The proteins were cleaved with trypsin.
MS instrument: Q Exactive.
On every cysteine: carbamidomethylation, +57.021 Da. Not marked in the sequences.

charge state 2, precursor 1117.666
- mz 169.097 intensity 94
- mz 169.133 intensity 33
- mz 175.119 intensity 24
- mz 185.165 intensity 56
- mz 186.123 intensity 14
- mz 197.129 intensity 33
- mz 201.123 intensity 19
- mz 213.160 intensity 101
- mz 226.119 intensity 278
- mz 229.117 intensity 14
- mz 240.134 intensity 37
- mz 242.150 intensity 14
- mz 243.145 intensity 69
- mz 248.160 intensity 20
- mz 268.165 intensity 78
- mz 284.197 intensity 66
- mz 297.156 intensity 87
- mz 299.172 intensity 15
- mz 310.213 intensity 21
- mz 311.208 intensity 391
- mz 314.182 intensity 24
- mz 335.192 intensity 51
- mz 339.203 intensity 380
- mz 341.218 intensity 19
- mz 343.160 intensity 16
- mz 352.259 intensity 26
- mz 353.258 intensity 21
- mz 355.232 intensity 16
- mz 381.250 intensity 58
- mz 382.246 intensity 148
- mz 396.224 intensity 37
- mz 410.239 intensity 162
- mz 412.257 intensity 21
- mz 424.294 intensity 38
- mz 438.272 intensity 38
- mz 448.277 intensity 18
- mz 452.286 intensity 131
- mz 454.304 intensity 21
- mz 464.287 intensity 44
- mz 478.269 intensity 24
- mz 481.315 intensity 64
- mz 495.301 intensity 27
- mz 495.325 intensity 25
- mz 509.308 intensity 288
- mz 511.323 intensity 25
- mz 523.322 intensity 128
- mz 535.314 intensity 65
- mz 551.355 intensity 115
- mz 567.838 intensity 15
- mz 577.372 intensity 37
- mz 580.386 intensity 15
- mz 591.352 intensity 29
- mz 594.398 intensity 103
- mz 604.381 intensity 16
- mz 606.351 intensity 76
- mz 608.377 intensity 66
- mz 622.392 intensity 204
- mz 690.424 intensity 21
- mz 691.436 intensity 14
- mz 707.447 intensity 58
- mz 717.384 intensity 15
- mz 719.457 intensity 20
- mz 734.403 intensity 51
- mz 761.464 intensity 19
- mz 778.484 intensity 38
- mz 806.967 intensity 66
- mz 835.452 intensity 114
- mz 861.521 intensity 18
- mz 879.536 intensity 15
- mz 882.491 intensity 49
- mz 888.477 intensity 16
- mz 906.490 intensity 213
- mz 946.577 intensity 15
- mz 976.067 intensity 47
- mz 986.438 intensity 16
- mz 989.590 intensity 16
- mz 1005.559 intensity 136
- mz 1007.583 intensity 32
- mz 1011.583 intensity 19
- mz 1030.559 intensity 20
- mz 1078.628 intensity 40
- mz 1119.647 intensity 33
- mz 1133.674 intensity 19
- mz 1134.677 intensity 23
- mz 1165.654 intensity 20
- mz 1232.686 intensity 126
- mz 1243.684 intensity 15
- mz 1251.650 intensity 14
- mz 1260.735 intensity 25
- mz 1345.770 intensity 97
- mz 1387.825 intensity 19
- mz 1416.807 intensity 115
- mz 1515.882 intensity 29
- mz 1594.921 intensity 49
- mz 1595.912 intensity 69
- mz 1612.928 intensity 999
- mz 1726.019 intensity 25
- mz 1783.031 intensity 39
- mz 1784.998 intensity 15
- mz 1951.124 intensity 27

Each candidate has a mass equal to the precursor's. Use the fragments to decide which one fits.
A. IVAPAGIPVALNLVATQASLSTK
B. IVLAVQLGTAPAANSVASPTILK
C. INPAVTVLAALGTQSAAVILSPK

Answer: A
b and y ions matched in the spectrum: 26 for A, 3 for B and 3 for C.

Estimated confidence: 0.90
Peak labels: 169.097 is int AP; 169.133 is int PV-CO; 185.165 is a2; 197.129 is int PV; 201.123 is int SL; 213.160 is b2; 226.119 is int PAG; 240.134 is int APA; 242.150 is int AGI; 248.160 is y2; 268.165 is int VAP; 284.197 is b3; 297.156 is int APAG; 299.172 is int ALN; 310.213 is int IPV; 335.192 is y3; 339.203 is int VAPA; 341.218 is int LNL; 353.258 is a4; 381.250 is b4; 412.257 is int ALNL; 424.294 is a5; 448.277 is y4; 452.286 is b5; 481.315 is a6; 509.308 is b6; 535.314 is y5; 594.398 is a7; 604.381 is b7-H2O; 606.351 is y6; 608.377 is int PVALNL; 622.392 is b7; 717.384 is y7-NH3; 734.403 is y7; 806.967 is y16++; 835.452 is y8; 888.477 is y9-H2O; 906.490 is y9; 976.067 is y20++; 1005.559 is y10; 1011.583 is y21++; 1232.686 is y12; 1345.770 is y13; 1416.807 is y14; 1515.882 is y15; 1594.921 is y16-H2O; 1595.912 is y16-NH3; 1612.928 is y16; 1726.019 is y17; 1783.031 is y18; 1951.124 is y20